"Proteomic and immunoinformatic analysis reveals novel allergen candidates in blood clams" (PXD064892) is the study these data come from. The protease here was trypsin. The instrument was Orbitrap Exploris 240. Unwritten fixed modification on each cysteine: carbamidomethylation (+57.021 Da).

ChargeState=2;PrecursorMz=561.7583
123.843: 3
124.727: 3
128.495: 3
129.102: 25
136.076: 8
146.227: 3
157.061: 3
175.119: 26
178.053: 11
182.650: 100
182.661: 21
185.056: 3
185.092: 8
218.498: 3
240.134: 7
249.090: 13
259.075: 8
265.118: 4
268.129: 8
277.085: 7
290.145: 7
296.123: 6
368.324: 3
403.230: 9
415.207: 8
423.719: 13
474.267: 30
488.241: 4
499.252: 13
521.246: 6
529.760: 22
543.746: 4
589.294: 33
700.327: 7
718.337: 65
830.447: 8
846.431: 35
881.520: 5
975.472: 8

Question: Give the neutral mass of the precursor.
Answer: 1121.502 Da, i.e. (m/z − 1.00728) × 2.

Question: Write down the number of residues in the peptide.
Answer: Residue count: 9.

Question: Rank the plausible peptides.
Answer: M(ox)EKEN(deam)ALDR (0.99)

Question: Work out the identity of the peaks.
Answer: 175.119 [y1]; 249.090 [a2]; 259.075 [b2-H2O]; 277.085 [b2]; 290.145 [y2]; 403.230 [y3]; 415.207 [y7-NH3^2+]; 423.719 [y7^2+]; 474.267 [y4]; 488.241 [y8^2+]; 529.760 [precursor-CH4SO^2+]; 589.294 [y5]; 700.327 [y6-H2O]; 718.337 [y6]; 846.431 [y7]; 975.472 [y8]